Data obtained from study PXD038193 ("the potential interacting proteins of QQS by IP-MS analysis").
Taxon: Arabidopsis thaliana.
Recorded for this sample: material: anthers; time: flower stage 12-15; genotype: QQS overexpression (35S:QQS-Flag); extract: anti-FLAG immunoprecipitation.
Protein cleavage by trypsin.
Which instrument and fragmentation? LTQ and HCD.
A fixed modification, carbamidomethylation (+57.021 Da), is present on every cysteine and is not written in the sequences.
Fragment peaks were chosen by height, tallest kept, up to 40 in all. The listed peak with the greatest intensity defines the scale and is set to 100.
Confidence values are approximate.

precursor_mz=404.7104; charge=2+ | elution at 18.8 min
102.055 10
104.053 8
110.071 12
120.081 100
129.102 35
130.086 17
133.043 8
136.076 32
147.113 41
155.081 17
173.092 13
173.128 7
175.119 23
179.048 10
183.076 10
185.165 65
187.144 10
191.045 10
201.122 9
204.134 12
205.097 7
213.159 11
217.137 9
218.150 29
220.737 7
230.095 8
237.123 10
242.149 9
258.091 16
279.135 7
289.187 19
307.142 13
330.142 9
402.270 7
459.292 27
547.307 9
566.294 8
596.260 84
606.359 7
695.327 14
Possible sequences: {"LVGFCGR": "likely"}
Marked peaks: 175.119: y1 +R; 596.260: y5; 695.327: y6 +V; 213.159: b2 +LV; 185.165: a2; 120.081: immonium F; 133.043: immonium C(cam)